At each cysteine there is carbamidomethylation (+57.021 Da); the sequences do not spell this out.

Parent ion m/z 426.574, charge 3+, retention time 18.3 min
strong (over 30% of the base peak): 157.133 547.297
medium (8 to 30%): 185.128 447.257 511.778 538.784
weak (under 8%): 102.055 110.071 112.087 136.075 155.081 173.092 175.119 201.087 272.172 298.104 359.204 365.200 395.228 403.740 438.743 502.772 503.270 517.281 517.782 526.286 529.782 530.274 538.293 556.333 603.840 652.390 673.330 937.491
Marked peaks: 547.30 (y9++), 157.13 (a2+), 447.26 (y7++), 185.13 (b2+), 511.78 (y8++), 538.78 (y9-NH3++), 603.84 (y10++), 175.12 (y1+), 403.74 (y6++), 110.07 (immonium H), 272.17 (y2+), 538.29 (y9-H2O++), 503.27 (y8-NH3++), 652.39 (y5-NH3+), 438.74 (y7-NH3++), 395.23 (y6-NH3++), 173.09 (internal AE-CO), 102.06 (immonium E), 201.09 (internal AE), 365.20 (y9+++), 112.09 (immonium R-NH3), 502.77 (y8-H2O++), 556.33 (y4+)
Peptide candidates:
#1 AIAESHLQRPR [confident]
PTMs: none
Monoisotopic mass: 1276.7000 Da
Explained intensity: 94%
From protein: Uncharacterized protein (GL50803_0021628, A8BHN6)
Neutral mass: 1276.700 Da

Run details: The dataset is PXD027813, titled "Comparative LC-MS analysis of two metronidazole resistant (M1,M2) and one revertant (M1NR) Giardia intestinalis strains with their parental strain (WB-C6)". Source species: Giardia lamblia ATCC 50803. Recorded for this sample: material: trophozoite cells; medium: TYI-S-33; strain: WB-C6; genotype: parental, metronidazole sensitive. Enzymatic digestion was performed using trypsin. The fragmentation method was HCD, and the measurements were made on Q Exactive Plus.